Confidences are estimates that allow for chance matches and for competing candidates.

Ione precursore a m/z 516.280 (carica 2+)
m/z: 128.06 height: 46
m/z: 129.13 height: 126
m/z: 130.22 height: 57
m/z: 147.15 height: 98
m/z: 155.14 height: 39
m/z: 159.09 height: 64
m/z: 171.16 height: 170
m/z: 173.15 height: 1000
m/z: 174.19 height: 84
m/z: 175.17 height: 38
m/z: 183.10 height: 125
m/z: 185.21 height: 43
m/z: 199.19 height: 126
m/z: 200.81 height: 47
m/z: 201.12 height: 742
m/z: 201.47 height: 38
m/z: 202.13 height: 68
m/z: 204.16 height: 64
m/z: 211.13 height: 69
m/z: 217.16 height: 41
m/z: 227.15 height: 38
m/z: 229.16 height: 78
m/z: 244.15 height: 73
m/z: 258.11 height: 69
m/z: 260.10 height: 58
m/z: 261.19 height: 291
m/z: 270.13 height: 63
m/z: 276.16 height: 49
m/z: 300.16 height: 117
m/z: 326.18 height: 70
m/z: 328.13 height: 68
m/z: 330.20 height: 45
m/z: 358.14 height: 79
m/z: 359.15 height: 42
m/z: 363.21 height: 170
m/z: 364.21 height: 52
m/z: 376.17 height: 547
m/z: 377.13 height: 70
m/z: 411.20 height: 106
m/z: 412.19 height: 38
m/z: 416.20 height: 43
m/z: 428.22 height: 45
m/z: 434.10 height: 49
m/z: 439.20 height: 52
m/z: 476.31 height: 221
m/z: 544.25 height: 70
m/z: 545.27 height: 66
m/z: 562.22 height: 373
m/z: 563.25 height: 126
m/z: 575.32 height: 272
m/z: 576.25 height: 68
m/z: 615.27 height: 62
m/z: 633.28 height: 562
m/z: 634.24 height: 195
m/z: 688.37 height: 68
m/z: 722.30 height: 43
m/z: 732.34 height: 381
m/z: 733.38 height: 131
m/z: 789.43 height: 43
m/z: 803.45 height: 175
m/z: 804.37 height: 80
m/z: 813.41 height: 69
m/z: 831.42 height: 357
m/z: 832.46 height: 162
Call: TVVVAWN[Deamidated]GGK - 0.99
Calculated mass: 1030.5447 Da
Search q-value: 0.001
Protein: Lysozyme (Tery_4180, Q10X39)
Location: 100-109
Protein's organism: Trichodesmium erythraeum
Assigned peaks:
147.15  y1
204.16  y2
261.19  y3
376.17  y4
562.22  y5
633.28  y6
732.34  y7
831.42  y8
416.20  y8(2+)
201.12  b2
300.16  b3
129.13  y1-18
244.15  y3-17
358.14  y4-18
544.25  y5-18
615.27  y6-18
813.41  y8-18
183.10  b2-18
173.15  a2
159.09  imm W
377.13  y4 13C
563.25  y5 13C
634.24  y6 13C
733.38  y7 13C
832.46  y8 13C

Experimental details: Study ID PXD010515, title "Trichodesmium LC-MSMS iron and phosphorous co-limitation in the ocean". The sample was sourced from Trichodesmium erythraeum IMS101. Sample conditions: strain: IMS101. The proteins underwent trypsin digestion. Acquisition instrument: Orbitrap Fusion. MS2 resolution: low (0.5 m/z tolerance).